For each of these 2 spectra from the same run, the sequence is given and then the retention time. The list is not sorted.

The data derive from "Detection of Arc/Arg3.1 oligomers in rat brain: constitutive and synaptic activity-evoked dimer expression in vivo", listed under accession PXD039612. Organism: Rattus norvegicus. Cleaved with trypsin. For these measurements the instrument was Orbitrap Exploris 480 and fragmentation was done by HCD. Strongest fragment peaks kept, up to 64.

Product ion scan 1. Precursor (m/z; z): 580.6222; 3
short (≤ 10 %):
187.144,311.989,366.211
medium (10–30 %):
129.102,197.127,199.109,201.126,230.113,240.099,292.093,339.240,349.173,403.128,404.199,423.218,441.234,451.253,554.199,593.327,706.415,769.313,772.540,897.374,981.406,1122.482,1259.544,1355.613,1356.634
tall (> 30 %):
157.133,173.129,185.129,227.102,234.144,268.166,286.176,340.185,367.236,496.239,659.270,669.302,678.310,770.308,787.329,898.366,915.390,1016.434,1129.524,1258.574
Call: ALTVPELTQQM[+31.9898]FDSK
Estimated confidence: highly likely
Fragment ions:
234.144 → y2
349.173 → y3
496.239 → y4
659.270 → y5
787.329 → y6
915.390 → y7
1016.434 → y8
1129.524 → y9
1258.574 → y10
1355.613 → y11
678.310 → y11++
185.129 → b2
286.176 → b3
129.102 → y1-H2O
769.313 → y6-H2O
770.308 → y6-NH3
897.374 → y7-H2O
898.366 → y7-NH3
669.302 → y11-H2O++
268.166 → b3-H2O
367.236 → b4-H2O
593.327 → b6-H2O
706.415 → b7-H2O
157.133 → a2
197.127 → int VP
199.109 → int PE-CO
227.102 → int PE
230.113 → int TQ
340.185 → int PEL
441.234 → int PELT
RT (min): 73.5

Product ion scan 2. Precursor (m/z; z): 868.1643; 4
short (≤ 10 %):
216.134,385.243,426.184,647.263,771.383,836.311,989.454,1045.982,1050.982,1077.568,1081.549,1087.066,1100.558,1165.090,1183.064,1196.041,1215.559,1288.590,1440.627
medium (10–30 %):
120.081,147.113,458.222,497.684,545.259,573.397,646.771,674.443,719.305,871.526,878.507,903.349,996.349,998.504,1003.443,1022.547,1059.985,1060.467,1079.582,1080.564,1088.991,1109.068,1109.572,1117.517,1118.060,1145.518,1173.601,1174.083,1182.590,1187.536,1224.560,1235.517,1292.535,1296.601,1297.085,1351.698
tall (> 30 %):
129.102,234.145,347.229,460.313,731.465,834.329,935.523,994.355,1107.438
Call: KEAESC[+71.0371]DC[+57.0215]LQGFQLTHSLGGGTGSGM[+15.9949]GTLLISK
Estimated confidence: highly likely
Fragment ions:
147.113 → y1
234.145 → y2
347.229 → y3
460.313 → y4
573.397 → y5
674.443 → y6
731.465 → y7
878.507 → y8
935.523 → y9
1022.547 → y10
1079.582 → y11
1351.698 → y15
1118.060 → y23++
458.222 → b4
545.259 → b5
719.305 → b6
834.329 → b7
994.355 → b8
497.684 → b8++
1107.438 → b9
1235.517 → b10
1292.535 → b11
646.771 → b11++
1003.443 → b17++
1059.985 → b18++
1145.518 → b21++
1196.041 → b22++
1224.560 → b23++
129.102 → y1-H2O
216.134 → y2-H2O
871.526 → y9-CH4SO
1080.564 → y22-H2O++
1109.068 → y23-H2O++
1109.572 → y23-NH3++
1173.601 → y24-NH3++
1050.982 → b18-H2O++
1187.536 → b22-NH3++
1215.559 → b23-H2O++
1440.627 → b28-NH3++
385.243 → int GTLL
120.081 → imm. F
RT (min): 71.3